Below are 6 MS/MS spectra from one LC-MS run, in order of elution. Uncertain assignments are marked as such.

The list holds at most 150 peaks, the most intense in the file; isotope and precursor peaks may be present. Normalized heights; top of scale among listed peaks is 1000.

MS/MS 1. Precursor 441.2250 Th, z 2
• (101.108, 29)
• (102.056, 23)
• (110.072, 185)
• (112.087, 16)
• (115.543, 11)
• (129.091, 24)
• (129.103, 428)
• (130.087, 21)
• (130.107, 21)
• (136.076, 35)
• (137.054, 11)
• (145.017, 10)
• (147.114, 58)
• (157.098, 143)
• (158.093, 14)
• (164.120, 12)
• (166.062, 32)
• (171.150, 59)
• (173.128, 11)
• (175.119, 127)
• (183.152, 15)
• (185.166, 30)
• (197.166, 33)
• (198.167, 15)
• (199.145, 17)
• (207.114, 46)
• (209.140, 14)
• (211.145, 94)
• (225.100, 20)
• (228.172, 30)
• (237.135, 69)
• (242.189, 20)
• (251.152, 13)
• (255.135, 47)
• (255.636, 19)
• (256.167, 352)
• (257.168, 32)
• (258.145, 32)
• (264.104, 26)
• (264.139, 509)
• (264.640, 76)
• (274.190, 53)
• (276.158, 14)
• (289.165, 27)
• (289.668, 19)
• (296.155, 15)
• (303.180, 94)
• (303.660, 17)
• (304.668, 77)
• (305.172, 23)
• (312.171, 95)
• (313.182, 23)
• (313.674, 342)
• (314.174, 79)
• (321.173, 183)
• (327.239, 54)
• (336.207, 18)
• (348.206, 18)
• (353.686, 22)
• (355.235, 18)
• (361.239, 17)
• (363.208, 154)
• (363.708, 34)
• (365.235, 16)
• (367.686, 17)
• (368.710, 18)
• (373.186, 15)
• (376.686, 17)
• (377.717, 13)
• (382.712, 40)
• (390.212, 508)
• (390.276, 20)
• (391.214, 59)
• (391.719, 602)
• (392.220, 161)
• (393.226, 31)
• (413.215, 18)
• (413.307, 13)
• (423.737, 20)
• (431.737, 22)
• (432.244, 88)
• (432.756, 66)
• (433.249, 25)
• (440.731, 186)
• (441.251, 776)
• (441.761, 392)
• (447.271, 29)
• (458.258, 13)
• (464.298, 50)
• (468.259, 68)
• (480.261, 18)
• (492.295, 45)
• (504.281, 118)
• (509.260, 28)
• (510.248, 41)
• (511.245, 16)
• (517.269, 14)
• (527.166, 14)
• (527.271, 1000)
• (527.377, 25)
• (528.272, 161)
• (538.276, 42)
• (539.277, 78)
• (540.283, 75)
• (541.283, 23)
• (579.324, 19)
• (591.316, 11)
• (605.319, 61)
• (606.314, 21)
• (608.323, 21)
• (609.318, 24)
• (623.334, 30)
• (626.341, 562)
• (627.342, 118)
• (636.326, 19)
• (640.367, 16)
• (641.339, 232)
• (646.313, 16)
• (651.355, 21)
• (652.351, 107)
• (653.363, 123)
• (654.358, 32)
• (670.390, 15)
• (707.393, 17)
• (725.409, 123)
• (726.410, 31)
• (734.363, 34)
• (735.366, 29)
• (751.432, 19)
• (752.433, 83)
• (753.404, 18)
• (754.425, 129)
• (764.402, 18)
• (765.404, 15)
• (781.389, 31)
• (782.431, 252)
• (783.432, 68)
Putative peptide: no confident match
Observed mass: 880.435 Da
A peptide near this m/z would explain some peaks: VGVVHSGAR, 2+, precursor 441.25. Ions: b(2) 157.098, y(1) 175.119, b(3) 256.167, y(3) 303.180, b(4) 355.235, y(4) 390.212, b(5) 492.295, y(5) 527.271, b(6) 579.324, y(6) 626.341, y(7) 725.409, y(8) 782.431

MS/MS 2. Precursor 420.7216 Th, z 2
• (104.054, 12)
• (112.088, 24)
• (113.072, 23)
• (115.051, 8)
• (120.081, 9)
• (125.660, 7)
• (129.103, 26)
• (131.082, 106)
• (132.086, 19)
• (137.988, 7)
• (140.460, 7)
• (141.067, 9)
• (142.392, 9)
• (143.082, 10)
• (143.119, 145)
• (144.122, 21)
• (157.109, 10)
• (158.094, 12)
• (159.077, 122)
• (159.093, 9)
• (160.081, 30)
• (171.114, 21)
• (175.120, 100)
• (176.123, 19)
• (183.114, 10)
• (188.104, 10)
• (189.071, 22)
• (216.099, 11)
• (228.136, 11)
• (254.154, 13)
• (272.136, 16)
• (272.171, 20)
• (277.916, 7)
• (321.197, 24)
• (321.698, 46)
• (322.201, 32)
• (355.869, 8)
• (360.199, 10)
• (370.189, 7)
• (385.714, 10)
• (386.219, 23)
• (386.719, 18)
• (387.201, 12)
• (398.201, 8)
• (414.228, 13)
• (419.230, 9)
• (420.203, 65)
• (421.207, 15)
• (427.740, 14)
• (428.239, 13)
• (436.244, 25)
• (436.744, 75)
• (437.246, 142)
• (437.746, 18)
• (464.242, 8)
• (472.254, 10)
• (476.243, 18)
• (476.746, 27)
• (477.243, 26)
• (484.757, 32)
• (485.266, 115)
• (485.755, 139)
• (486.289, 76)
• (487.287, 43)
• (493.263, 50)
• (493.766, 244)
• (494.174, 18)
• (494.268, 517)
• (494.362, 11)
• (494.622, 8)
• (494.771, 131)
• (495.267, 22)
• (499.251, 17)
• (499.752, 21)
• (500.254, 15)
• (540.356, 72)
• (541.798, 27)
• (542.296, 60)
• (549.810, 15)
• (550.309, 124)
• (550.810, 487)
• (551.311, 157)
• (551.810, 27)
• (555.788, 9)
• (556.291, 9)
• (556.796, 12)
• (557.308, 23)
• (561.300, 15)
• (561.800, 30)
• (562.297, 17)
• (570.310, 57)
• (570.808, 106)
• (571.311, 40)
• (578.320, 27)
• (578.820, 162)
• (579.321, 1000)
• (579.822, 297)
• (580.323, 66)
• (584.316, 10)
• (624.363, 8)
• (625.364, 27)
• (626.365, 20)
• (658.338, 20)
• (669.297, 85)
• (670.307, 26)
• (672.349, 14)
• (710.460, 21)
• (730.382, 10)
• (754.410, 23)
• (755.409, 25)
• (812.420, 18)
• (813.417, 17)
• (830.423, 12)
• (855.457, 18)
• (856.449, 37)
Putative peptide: no confident match
Observed mass: 839.429 Da

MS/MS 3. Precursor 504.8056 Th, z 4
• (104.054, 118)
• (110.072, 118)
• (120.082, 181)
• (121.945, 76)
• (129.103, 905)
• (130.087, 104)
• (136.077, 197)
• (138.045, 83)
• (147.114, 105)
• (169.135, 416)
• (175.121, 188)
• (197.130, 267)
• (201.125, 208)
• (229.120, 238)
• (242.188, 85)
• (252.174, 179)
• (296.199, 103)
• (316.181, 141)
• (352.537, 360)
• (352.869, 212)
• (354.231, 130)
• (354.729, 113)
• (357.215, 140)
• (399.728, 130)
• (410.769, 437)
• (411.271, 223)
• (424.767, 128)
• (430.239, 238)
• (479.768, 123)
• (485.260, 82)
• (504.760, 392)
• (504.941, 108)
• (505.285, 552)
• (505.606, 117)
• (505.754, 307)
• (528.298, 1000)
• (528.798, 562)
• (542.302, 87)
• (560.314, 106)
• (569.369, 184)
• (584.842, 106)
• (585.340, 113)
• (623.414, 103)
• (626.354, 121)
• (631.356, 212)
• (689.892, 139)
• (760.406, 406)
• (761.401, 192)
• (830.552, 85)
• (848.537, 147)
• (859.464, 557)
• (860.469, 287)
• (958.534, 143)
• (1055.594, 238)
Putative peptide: LLSRAGDRVSLVGLVYGIK (prob. 35%)
Observed mass: 2015.193 Da
Ions assigned: b(10) 2+ 528.298, y(1)-H2O 129.103, b(10) 2+ isotope 528.798, b(10) 3+ 352.537, b(10) 1055.594, b(10) 3+ isotope 352.869, imm(Y) 136.077, y(8) 848.537, SLVG internal 357.215, y(8) 2+ 424.767, b(11) 2+ isotope 585.340, b(11) 2+ 584.842, y(1) 147.114, y(1)-NH3 130.087, b(3)-H2O 296.199, y(2)-H2O 242.188

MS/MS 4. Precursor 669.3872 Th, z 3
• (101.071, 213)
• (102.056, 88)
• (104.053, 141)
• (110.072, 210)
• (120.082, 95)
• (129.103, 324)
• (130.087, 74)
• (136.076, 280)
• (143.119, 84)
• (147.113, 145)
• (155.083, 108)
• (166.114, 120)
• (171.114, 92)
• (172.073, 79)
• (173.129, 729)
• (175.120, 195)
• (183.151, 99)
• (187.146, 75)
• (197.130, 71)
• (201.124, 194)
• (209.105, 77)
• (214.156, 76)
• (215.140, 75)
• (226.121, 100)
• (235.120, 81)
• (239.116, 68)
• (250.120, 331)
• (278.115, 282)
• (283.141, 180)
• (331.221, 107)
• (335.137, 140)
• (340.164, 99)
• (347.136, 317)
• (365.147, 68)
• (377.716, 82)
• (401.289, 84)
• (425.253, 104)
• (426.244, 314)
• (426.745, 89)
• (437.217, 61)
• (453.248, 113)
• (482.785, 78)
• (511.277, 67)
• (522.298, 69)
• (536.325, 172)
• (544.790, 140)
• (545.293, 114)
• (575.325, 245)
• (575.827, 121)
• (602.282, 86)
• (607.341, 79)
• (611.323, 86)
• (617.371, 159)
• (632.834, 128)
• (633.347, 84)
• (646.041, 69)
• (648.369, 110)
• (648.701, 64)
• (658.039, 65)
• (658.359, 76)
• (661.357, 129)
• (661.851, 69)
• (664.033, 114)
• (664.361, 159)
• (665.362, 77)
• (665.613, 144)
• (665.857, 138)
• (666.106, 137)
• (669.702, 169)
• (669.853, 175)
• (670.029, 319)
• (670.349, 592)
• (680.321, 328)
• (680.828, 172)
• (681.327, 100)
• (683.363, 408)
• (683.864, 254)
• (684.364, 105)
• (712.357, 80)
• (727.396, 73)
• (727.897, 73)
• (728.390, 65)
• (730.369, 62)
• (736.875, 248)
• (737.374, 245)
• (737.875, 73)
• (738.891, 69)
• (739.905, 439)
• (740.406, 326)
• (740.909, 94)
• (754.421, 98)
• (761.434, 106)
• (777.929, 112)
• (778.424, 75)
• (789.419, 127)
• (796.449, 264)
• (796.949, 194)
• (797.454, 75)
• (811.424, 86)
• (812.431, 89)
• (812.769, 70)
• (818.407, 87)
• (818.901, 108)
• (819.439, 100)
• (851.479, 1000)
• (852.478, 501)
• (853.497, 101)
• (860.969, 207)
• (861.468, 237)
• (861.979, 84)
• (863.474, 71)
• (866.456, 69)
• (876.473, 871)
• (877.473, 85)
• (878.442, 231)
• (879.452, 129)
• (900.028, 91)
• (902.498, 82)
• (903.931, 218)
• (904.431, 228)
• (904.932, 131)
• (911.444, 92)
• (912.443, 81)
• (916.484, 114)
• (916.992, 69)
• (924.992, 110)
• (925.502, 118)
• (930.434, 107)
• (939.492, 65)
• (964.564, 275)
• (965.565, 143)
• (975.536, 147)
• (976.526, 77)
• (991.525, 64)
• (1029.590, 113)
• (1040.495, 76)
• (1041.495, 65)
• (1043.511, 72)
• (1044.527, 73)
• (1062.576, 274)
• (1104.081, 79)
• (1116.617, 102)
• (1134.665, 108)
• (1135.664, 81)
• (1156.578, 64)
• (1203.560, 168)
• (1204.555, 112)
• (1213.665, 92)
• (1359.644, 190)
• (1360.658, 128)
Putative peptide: none found
Observed mass: 2005.140 Da

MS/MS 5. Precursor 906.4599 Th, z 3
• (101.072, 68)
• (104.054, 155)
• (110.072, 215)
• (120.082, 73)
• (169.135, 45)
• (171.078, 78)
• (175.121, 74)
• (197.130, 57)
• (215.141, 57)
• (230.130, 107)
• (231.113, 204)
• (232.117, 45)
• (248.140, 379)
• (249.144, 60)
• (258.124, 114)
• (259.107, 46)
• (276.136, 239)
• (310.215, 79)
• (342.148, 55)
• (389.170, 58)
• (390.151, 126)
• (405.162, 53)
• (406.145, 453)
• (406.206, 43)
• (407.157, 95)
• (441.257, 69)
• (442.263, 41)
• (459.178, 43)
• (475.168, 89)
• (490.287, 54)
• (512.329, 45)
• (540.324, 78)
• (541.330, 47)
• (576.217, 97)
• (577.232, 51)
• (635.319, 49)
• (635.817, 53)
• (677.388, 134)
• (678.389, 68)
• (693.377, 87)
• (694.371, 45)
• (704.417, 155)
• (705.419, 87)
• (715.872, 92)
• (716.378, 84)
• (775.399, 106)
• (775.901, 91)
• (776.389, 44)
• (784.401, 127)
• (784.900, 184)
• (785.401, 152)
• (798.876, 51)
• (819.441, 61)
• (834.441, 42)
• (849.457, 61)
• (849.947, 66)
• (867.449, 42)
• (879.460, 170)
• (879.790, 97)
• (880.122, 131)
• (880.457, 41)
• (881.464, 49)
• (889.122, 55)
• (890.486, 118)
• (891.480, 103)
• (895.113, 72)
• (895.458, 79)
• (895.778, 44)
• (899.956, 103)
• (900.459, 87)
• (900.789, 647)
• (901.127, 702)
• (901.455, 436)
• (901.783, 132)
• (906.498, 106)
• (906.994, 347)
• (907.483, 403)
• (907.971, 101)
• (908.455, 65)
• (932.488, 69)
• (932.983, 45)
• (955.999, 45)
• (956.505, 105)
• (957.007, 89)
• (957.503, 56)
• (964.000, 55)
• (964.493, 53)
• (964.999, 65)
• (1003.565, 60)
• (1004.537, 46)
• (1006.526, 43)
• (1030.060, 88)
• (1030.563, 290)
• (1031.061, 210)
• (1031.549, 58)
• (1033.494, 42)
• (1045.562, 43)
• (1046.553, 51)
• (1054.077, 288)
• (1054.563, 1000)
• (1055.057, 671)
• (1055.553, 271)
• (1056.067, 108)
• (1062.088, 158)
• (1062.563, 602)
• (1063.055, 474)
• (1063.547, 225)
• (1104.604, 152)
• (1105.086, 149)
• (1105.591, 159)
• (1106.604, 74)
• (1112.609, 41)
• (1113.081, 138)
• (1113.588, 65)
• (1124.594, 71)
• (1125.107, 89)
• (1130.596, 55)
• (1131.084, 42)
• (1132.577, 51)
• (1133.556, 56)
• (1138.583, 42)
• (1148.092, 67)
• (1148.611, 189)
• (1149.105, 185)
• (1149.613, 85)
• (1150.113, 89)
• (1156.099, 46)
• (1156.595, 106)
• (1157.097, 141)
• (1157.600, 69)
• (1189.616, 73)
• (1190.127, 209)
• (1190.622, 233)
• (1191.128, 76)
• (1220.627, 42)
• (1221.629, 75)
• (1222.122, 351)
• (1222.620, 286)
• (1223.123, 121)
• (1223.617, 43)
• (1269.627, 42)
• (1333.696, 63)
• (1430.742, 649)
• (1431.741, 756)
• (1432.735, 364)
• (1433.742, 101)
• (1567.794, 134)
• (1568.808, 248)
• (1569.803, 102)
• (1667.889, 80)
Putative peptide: QFM[+15.9949]STPVIMVHPNDTIADTIALMR (prob. 80%); alternatively QFMSTPVIM[+15.9949]VHPNDTIADTIALMR (prob. 20%)
Same sequence; the site is what is uncertain.
Observed mass: 2716.358 Da
Ions assigned (first sequence): y(13) isotope 1431.741, p-NH3 3+ isotope 901.127, y(13) 1430.742, p-NH3 3+ 900.789, b(3)-NH3 406.145, p-NH3 3+ 2nd isotope 901.455, a(2) 248.140, y(13) 2nd isotope 1432.735, y(19) 2+ 1054.077, y(14) isotope 1568.808, b(2) 276.136, imm(H) 110.072, y(14) 2+ isotope 784.900, imm(M) 104.054, y(6) 704.417, y(14) 2+ 2nd isotope 785.401, y(10) 1104.604, y(14) 1567.794, PVIMVH internal 677.388, p-NH3 3+ 3rd isotope 901.783, y(14) 2+ 784.401, y(8) 890.486, b(2)-H2O 258.124, y(14)-H2O 2+ 775.399, y(14) 2nd isotope 1569.803, y(13) 3rd isotope 1433.742, y(13) 2+ 715.872, y(14)-H2O 2+ isotope 775.901, y(6) isotope 705.419, y(13) 2+ isotope 716.378, PVI internal 310.215, PVIMV internal 540.324, y(22) 2+ 1221.629, y(1) 175.121, imm(F) 120.082, y(22)-CH4SO 2+ 1189.616, PVIM internal 441.257, a(1) 101.072, PVIMVH internal isotope 678.389, y(21) 2+ 1148.092, y(12) 1333.696, y(7) 819.441, a(2) isotope 249.144, y(9) 1003.565, b(10)-NH3 1133.556, y(4) 490.287, b(11)-NH3 2+ 635.817, b(3)-H2O 405.162, b(10)-H2O 1132.577, b(14)-NH3 2+ 798.876, b(11)-H2O 2+ 635.319, PVIMV internal isotope 541.330, b(2)-NH3 259.107, y(17) 2+ 955.999, y(19)-NH3 2+ 1045.562, b(11)-H2O 1269.627, b(9)-H2O 1033.494, PVIM internal isotope 442.263

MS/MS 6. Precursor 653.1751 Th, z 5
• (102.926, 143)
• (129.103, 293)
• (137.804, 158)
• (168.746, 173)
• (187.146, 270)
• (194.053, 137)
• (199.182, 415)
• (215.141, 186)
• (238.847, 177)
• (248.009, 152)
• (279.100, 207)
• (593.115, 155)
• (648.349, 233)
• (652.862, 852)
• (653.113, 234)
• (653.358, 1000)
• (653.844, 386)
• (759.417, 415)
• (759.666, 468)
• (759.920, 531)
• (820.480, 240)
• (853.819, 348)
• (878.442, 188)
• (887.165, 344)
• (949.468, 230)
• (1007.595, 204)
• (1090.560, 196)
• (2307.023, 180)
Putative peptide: unassigned
Observed mass: 3260.839 Da

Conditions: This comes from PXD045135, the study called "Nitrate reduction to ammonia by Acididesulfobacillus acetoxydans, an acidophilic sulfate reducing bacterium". The sample material stems from Acididesulfobacillus acetoxydans. The protease here was trypsin. Peptides were fragmented with HCD and the spectra were recorded on Orbitrap Exploris 480.